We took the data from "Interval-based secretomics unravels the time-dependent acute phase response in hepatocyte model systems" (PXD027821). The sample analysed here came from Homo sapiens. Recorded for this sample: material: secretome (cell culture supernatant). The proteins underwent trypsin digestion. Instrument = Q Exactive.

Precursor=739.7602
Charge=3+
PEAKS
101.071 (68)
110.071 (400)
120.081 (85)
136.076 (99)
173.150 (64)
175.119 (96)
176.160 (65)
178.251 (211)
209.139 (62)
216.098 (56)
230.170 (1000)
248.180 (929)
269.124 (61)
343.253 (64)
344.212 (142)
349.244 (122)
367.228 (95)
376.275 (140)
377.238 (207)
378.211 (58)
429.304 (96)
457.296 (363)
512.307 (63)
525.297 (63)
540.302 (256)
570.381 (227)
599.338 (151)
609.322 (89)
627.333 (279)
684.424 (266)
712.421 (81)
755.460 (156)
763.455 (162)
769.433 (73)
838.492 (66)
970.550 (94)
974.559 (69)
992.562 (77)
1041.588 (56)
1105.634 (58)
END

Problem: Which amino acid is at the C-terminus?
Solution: R, arginine.

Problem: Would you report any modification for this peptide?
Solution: Yes, it carries a TMT 6/10/11-plex tag on the N-terminus.

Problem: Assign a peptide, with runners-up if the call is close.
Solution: (tmt)-NLINATNAALQTPLHVAAR
Match confidence: confident
Other candidates: none

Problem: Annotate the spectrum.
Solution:
175.119 → y1
763.455 → y7
992.562 → y9
344.212 → b1
457.296 → b2
570.381 → b3
684.424 → b4
755.460 → b5
970.550 → b7
1041.588 → b8
974.559 → y9-H2O
838.492 → b6-H2O
429.304 → a2
101.071 → imm Q
110.071 → imm H
230.170 → cleaved tag

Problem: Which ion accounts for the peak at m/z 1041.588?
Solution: The ion at m/z 1041.588 is b8, corresponding to the first 8 residues (NLINATNA), charge 1+.

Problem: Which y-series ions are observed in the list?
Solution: y1, y7 and y9.

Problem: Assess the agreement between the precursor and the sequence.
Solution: With a calculated m/z of 739.7604, the error comes to -0.2 ppm.